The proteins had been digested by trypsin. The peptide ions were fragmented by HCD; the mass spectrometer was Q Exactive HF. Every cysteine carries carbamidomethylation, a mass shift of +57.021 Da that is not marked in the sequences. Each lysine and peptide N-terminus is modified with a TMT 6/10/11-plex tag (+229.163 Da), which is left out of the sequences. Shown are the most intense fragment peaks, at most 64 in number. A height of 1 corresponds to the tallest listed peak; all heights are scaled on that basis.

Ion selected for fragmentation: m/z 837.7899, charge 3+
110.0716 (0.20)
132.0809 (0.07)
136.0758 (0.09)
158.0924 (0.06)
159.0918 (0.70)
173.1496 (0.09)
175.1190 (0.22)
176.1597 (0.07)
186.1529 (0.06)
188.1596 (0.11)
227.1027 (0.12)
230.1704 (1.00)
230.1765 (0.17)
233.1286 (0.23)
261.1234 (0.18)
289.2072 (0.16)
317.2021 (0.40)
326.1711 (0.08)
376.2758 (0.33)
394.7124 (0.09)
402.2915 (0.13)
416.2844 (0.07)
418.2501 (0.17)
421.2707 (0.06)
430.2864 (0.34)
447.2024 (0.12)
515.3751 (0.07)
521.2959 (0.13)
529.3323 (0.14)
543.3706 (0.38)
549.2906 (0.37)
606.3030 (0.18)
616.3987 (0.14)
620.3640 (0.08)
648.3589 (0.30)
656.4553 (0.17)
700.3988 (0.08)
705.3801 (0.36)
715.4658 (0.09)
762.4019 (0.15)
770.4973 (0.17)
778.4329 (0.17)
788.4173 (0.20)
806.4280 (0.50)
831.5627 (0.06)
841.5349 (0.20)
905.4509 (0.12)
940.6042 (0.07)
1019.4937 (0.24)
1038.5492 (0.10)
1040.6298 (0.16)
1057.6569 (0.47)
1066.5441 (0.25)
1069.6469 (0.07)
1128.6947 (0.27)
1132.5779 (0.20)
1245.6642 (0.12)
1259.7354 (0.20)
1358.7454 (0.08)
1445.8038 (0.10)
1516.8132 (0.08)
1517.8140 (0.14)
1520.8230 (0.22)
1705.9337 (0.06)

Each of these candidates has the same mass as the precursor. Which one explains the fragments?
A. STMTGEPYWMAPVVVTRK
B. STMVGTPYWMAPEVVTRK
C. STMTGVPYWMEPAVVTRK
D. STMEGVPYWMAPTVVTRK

STMVGTPYWMAPEVVTRK, candidate B. Matches (b and y ions) = 6 for A, 16 for B, 12 for C and 6 for D.

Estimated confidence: very strong, 99%
Assigned peaks:
y1: 376.2758
y5: 831.5627
y5(2+): 416.2844
y7: 1057.6569
y7(2+): 529.3323
y8: 1128.6947
y9: 1259.7354
y10: 1445.8038
y12: 1705.9337
b1: 317.2021
b2: 418.2501
b3: 549.2906
b4: 648.3589
b5: 705.3801
b6: 806.4280
b8: 1066.5441
y3-NH3: 616.3987
y4-NH3: 715.4658
y7-NH3: 1040.6298
y16-H2O(2+): 1038.5492
b6-H2O: 788.4173
a1: 289.2072
a3: 521.2959
a4: 620.3640
a6: 778.4329
int(PE): 227.1027
int(PY-CO): 233.1286
int(PY): 261.1234
int(PEV): 326.1711
int(PYW): 447.2024
immonium Y: 136.0758
immonium W: 159.0918
intact tag: 230.1704
Another precursor seems to contribute: SLLINAVEASCIR (2+, m/z 837.98): y1 175.1190, b2 430.2864, b3 543.3706, y5 606.3030, b4 656.4553, b5 770.4973, b6 841.5349, y8 905.4509, b7 940.6042, y9 1019.4937, b8 1069.6469, y10 1132.5779, y11 1245.6642, y12 1358.7454